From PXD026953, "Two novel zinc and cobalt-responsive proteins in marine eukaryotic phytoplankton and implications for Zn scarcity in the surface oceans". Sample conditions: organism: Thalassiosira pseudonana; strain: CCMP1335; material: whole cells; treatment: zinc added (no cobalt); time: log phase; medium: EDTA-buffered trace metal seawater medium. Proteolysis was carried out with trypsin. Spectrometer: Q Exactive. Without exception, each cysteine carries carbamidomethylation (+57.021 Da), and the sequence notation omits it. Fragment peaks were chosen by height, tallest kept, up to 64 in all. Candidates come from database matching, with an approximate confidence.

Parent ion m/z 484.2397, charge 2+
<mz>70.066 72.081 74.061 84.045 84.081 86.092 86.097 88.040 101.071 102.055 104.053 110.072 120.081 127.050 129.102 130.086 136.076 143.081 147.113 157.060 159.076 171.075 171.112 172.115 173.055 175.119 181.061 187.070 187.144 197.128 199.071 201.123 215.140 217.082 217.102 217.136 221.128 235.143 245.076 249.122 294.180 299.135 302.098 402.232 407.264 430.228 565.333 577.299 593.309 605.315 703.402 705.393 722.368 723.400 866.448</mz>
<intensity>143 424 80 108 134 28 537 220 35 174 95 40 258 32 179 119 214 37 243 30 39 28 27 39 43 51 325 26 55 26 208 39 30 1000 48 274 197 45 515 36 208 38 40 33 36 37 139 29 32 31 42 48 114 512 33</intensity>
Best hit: DEGTSALFK
P(correct): 99%
Not ruled out: nothing close
Theoretical neutral mass: 966.4658 Da
Mass error: -1.0 ppm
Cleavages seen: 6 of 8
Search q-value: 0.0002
Peak assignments: 74.061 [T immonium], 84.045 [E-H2O immonium], 84.081 [K-NH3 immonium], 86.097 [L/I immonium], 88.040 [a1+], 102.055 [E immonium], 120.081 [F immonium], 129.102 [y1-H2O+], 130.086 [y1-NH3+], 147.113 [y1+], 159.076 [GT internal], 187.070 [EG internal], 217.082 [a2+], 245.076 [b2+], 294.180 [y2+], 302.098 [b3+], 407.264 [y3+], 565.333 [y5+], 705.393 [y7-H2O+], 723.400 [y7+]